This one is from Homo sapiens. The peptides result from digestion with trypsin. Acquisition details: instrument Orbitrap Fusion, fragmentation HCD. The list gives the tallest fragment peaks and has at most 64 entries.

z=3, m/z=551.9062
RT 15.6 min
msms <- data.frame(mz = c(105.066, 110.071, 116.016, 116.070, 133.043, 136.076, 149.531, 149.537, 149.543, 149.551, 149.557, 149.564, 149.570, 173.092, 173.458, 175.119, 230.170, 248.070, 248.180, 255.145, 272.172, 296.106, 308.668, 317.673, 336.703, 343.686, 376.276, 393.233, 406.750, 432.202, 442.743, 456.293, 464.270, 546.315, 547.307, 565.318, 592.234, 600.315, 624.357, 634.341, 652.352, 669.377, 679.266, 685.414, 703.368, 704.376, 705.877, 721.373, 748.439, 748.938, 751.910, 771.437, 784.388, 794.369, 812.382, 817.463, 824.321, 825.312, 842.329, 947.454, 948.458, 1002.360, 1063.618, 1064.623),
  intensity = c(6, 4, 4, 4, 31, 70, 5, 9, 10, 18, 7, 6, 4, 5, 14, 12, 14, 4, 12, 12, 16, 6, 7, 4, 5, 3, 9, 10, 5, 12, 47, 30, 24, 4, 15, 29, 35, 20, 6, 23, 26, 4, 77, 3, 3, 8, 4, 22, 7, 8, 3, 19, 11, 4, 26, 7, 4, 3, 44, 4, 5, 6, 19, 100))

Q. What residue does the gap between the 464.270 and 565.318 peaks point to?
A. A gap of 101.048 fits threonine (T), residue mass 101.048.

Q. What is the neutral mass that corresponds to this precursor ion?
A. The neutral mass is 1652.697 Da, from (m/z − 1.00728) × 3.

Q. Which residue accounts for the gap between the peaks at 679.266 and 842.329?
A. It works out to 163.063, which fits tyrosine (Y) (residue mass 163.063).

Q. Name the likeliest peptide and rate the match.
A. [TMT6plex]-YATSC[Carbamidomethyl]YSC[Carbamidomethyl]C[Carbamidomethyl]PR
Confidence: firm, 99%
Other contenders: none

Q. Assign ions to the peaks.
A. 133.043 [Imm-C(cam)] | 136.076 [Imm-Y] | 173.092 [internal AT] | 175.119 [y1] | 230.170 [intact tag] | 248.070 [internal SC[Carbamidomethyl]] | 255.145 [y2-17] | 272.172 [y2] | 393.233 [b1] | 432.202 [y3] | 464.270 [b2] | 547.307 [b3-18] | 565.318 [b3] | 592.234 [y4] | 624.357 [a4] | 634.341 [b4-18] | 652.352 [b4] | 679.266 [y5] | 784.388 [a5] | 794.369 [b5-18] | 812.382 [b5] | 824.321 [y6-18] | 842.329 [y6] | 1002.360 [y7]